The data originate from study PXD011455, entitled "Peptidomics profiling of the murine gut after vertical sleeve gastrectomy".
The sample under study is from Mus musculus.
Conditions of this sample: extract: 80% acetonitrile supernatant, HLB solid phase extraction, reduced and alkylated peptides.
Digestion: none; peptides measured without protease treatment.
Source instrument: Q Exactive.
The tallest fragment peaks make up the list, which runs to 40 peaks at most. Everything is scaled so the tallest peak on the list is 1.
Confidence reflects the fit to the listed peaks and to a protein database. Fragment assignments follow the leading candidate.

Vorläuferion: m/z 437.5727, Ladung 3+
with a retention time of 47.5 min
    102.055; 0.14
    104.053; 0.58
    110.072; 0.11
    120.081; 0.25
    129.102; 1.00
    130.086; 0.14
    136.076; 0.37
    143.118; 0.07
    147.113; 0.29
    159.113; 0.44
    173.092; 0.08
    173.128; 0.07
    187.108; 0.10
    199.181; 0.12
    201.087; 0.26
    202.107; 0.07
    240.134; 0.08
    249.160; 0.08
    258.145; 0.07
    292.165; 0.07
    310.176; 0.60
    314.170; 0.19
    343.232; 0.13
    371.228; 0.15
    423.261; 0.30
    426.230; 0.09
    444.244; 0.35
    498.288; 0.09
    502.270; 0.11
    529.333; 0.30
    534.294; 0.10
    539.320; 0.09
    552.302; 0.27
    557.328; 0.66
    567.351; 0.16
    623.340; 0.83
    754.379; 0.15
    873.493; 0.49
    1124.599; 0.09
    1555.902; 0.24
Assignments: 147.113 [y1 +K], 310.176 [y2 +Y], 423.261 [y3 +I], 552.302 [y4 +E], 623.340 [y5 +A], 754.379 [y6 +M], 1124.599 [y9 +KEI], 187.108 [b2 +SV], 444.244 [b4 +KE], 557.328 [b5 +I], 129.102 [y1-H2O], 130.086 [y1-NH3], 292.165 [y2-H2O], 534.294 [y4-H2O], 426.230 [b4-H2O], 539.320 [b5-H2O], 159.113 [a2], 529.333 [a5], 173.092 [int(AE-CO)], 201.087 [int(AE)], 240.134 [int(KE-H2O)], 258.145 [int(KE)], 314.170 [int(AEI)], 371.228 [int(KEI)], 502.270 [int(KEIM)], 102.055 [imm. E], 104.053 [imm. M], 136.076 [imm. Y]
Top hit: SVKEIMAEIYK
Confidence: 0.99
Chemical formula: C59H99N13O18S; Monoisotopic mass: 1309.6952 Da; Precursor error: +0.8 ppm; Matched intensity: 81%; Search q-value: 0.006; Protein match: Cathepsin B (Ctsb, P10605); Species: Mus musculus; Observed mass: 1309.696 Da; Residues the ladder does not order: S1-V2, K3-E4